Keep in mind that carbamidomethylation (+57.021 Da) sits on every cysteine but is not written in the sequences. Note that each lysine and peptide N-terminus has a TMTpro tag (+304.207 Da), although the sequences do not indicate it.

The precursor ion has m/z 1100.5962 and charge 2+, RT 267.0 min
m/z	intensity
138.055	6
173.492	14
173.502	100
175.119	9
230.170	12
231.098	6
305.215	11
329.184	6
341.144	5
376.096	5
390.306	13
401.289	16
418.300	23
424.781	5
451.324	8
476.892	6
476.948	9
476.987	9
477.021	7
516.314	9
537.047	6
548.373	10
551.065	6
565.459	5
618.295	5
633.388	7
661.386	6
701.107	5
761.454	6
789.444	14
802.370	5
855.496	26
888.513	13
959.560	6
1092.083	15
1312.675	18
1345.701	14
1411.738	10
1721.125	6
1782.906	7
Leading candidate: LNEQVAQEEPLEDLLR
P(correct): 0.99
Chemical formula: C89[13C]7H159N23[15N]2O33
Error: +3.2 ppm
Intensity explained: 47%
Protein: Protein RRP5 homolog (Pdcd11, Q6NS46)
Protein positions: 123-138
Precursor neutral mass: 2199.178 Da
Stretches of unproven order: N2-E3, Q7-E9, P10-E12
Matched peaks:
y(7) 855.496
b(1) 418.300
y(11) 1312.675
y(3) 401.289
prec-NH3^2+ 1092.083
b(9) 1345.701
b(4) 789.444
a(1) 390.306
b(5) 888.513
cleaved tag 305.215
y(12) 1411.738
y(4) 516.314
y(1) 175.119
y(15) 1782.906
a(3) 633.388
a(4) 761.454
b(6) 959.560
b(3) 661.386

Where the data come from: The biological material was derived from Mus musculus. Protein cleavage by trypsin. Acquired on Orbitrap Fusion with HCD.